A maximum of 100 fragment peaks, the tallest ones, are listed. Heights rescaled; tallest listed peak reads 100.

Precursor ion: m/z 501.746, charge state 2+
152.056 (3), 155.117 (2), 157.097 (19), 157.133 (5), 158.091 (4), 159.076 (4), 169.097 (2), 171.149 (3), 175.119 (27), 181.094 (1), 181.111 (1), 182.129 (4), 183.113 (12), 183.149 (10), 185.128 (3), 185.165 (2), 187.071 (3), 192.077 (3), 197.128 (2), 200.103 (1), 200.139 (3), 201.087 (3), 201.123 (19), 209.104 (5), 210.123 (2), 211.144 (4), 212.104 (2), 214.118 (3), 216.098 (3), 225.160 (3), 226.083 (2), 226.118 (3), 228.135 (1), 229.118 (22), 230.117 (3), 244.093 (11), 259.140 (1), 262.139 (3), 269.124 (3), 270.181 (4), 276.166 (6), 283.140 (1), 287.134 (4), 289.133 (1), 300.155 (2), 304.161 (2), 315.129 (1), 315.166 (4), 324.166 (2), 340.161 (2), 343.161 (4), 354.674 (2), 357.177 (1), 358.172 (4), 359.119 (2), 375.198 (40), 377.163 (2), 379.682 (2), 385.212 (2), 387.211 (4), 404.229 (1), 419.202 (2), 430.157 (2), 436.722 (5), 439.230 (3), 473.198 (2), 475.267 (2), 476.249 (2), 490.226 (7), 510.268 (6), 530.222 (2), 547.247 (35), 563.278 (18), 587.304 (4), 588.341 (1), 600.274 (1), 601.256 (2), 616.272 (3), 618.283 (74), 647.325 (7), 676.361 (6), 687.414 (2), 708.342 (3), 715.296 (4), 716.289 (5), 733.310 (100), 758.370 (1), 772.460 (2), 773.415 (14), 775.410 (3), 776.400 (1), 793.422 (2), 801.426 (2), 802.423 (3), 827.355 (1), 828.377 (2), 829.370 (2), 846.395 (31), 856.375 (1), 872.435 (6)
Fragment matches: 175.12 [y1] | 304.16 [y2] | 375.20 [y3] | 490.23 [y4] | 547.25 [y5] | 618.28 [y6] | 733.31 [y7] | 846.40 [y8] | 157.10 [b2] | 270.18 [b3] | 385.21 [b4] | 828.38 [b9] | 158.09 [y1-NH3] | 287.13 [y2-NH3] | 358.17 [y3-NH3] | 473.20 [y4-NH3] | 530.22 [y5-NH3] | 600.27 [y6-H2O] | 601.26 [y6-NH3] | 715.30 [y7-H2O] | 716.29 [y7-NH3] | 829.37 [y8-NH3] | 159.08 [internal DA-CO] | 187.07 [internal DA] | 201.09 [internal AE] | 244.09 [internal DAG] | 300.16 [internal IDA] | 315.13 [internal AGDA] | 357.18 [internal IDAG] | 359.12 [internal DAGD]
Best hit: GVIDAGDAER - almost certain, 99%
Theoretical neutral mass: 1001.4778 Da; Backbone bonds with an ion: 8 of 9; Source protein: Cytochrome c-type biogenesis protein CycH (cycH, Q5LQY3); Residues the ladder does not order: G1-V2
Probably mixed in: VEPLSAETR (2+, m/z 501.27): 229.12 [b2] | 276.17 [y2] | 476.25 [y4] | 563.28 [y5] | 676.36 [y6] | 773.42 [y7]

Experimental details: Species in the dataset: Alteromonas macleodii and Ruegeria pomeroyi DSS-3. Recorded for this sample: strain: DSS-3; material: cells; medium: glucose + acetate. The proteins were cleaved with trypsin. Instrument used: Orbitrap Fusion.